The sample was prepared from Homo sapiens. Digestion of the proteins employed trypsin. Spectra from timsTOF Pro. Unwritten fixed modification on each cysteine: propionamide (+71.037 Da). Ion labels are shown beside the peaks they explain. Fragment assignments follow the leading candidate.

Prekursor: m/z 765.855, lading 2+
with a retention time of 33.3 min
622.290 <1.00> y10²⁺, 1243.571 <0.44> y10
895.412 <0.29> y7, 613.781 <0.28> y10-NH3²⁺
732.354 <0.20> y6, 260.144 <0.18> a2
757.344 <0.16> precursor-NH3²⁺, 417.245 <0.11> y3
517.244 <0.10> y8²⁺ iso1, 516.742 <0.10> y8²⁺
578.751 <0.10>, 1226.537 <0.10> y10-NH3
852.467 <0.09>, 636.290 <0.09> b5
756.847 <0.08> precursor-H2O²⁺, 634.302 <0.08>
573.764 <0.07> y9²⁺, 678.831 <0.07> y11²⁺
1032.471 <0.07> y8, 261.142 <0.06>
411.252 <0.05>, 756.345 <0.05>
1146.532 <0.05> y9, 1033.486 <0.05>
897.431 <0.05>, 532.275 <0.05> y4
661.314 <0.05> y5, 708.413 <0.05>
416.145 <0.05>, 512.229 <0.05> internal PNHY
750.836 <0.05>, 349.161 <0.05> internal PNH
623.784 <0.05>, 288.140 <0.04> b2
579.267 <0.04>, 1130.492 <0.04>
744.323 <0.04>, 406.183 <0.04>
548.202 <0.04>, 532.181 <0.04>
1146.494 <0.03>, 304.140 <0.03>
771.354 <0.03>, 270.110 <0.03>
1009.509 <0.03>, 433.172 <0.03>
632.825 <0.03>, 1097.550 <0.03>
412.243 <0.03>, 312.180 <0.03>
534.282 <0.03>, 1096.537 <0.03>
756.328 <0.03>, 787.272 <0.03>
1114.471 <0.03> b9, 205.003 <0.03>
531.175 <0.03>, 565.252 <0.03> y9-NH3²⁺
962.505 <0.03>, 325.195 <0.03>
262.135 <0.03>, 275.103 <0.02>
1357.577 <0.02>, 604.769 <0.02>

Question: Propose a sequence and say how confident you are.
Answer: CIPNHYAEDLER
Confidence: 99%

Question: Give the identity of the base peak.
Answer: m/z 622.290 = y10²⁺; the last 10 residues (PNHYAEDLER), charge 2+.

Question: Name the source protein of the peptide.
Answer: Hypoxanthine-guanine phosphoribosyltransferase (HPRT1, P00492), residues 23 to 34.